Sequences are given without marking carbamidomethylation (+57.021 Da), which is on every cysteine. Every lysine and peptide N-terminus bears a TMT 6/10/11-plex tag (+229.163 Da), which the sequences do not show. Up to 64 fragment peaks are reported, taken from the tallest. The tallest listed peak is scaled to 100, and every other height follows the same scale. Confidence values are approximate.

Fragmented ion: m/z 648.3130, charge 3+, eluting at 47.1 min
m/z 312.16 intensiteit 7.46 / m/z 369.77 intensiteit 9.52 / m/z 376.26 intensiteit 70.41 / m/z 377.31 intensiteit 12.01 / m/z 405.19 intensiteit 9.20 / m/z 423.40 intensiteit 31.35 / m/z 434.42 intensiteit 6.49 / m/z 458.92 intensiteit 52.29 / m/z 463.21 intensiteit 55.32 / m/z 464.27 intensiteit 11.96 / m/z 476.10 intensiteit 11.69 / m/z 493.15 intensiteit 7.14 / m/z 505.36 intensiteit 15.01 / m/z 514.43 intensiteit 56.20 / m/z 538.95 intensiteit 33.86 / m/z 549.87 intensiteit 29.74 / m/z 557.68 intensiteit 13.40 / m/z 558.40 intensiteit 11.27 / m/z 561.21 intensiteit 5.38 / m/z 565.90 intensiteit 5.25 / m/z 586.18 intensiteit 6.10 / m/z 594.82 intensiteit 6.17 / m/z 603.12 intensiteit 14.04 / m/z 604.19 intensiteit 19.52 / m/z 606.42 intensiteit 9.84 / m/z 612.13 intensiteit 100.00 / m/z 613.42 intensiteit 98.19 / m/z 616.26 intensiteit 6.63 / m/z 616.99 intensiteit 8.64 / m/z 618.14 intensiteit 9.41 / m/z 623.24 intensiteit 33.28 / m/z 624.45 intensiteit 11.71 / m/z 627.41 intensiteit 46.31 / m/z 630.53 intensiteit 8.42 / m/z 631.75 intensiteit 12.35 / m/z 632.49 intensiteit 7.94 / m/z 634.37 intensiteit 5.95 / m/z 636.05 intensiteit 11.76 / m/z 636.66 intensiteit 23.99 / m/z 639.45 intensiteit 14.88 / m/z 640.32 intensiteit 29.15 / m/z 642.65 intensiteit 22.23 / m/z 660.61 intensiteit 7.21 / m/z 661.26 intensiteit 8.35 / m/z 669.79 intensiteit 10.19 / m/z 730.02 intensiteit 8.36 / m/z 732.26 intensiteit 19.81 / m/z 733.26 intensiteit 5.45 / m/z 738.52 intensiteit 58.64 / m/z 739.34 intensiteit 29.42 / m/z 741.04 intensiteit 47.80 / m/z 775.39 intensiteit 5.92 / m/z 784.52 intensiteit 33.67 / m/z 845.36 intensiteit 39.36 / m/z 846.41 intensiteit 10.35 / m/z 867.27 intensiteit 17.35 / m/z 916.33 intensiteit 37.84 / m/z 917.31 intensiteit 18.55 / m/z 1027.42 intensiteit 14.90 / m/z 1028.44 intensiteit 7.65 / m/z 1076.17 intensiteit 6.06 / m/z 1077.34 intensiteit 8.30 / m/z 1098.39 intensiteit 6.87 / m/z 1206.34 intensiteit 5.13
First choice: ETTGNIACEDCSK
Confidence: 0.99
Modified residues: only the fixed ones
Formula: C72[13C]8H133N19[15N]2O30S2
Error: -0.3 ppm
Share of listed intensity explained: 53%
Organism: Mus musculus
Precursor neutral mass: 1941.917 Da
Order taken from the database: E1-T3
Peaks accounted for: 376.26 [y(1)], 463.21 [y(2)], 623.24 [y(3)], 312.16 [y(3)(2+)], 369.77 [y(4)(2+)], 867.27 [y(5)], 434.42 [y(5)(2+)], 1027.42 [y(6)], 514.43 [y(6)(2+)], 1098.39 [y(7)], 549.87 [y(7)(2+)], 606.42 [y(8)(2+)], 561.21 [b(3)], 618.14 [b(4)], 732.26 [b(5)], 845.36 [b(6)], 423.40 [b(6)(2+)], 916.33 [b(7)], 458.92 [b(7)(2+)], 538.95 [b(8)(2+)], 603.12 [b(9)(2+)], 661.26 [b(10)(2+)], 741.04 [b(11)(2+)], 784.52 [b(12)(2+)], 505.36 [y(6)-H2O(2+)], 775.39 [b(12)-H2O(2+)], 377.31 [y(1)+i], 464.27 [y(2)+i], 846.41 [b(6)+i], 917.31 [b(7)+i], 1028.44 [y(6)+i]

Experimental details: The sample material stems from Mus musculus. The study asks how loss of sacsin, the protein mutated in the inherited cerebellar ataxia ARSACS, causes cellular deficits. Sacsin knockout and wild type human SH-SY5Y cells and mouse primary cortical neurons were profiled by proteome, phosphoproteome, kinome and surfaceome analyses. The single run here is a TMT-multiplexed primary neuron proteome search result that combines both genotypes. Digestion of the proteins employed trypsin. The method of fragmentation was CID. Fragment masses are of low resolution, good to about 0.5 m/z.